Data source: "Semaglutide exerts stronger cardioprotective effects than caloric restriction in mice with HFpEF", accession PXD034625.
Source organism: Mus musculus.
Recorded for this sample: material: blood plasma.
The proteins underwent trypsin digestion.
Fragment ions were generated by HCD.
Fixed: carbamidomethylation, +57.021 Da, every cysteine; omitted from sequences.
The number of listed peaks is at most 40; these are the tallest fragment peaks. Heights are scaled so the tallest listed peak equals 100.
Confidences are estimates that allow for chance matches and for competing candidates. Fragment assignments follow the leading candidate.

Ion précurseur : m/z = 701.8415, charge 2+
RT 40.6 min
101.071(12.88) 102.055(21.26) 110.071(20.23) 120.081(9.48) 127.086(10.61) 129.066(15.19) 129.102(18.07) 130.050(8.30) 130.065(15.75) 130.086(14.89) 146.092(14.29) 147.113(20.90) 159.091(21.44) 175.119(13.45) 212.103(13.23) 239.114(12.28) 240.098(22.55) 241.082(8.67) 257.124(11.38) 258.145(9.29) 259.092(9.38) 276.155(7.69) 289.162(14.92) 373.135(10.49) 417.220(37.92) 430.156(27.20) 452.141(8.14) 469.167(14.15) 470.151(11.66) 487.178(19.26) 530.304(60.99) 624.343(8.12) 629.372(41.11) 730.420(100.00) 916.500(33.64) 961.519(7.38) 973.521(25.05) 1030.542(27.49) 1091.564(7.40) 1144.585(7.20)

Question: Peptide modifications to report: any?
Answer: Yes - formylation on the N-terminus.

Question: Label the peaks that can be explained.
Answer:
* 175.119 = y1 +R
* 289.162 = y2 +N
* 417.220 = y3 +Q
* 530.304 = y4 +I
* 629.372 = y5 +V
* 730.420 = y6 +T
* 916.500 = y7 +W
* 973.521 = y8 +G
* 1030.542 = y9 +G
* 1144.585 = y10 +N
* 130.050 = b1 +[+27.9949]-T
* 259.092 = b2 +E
* 373.135 = b3 +N
* 430.156 = b4 +G
* 487.178 = b5 +G
* 241.082 = b2-H2O
* 469.167 = b5-H2O
* 470.151 = b5-NH3
* 102.055 = a1
* 101.071 = imm Q
* 159.091 = imm W

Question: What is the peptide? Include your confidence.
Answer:
  [+27.9949]-TENGGWTVIQNR	fairly confident

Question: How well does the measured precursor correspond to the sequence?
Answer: The m/z should be 701.8391 in theory, so the error is +3.4 ppm.

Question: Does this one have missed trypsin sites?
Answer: Missed sites: 0.

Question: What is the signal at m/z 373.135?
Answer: What appears at m/z 373.135 is b3, namely the first 3 residues (TEN), charge 1+.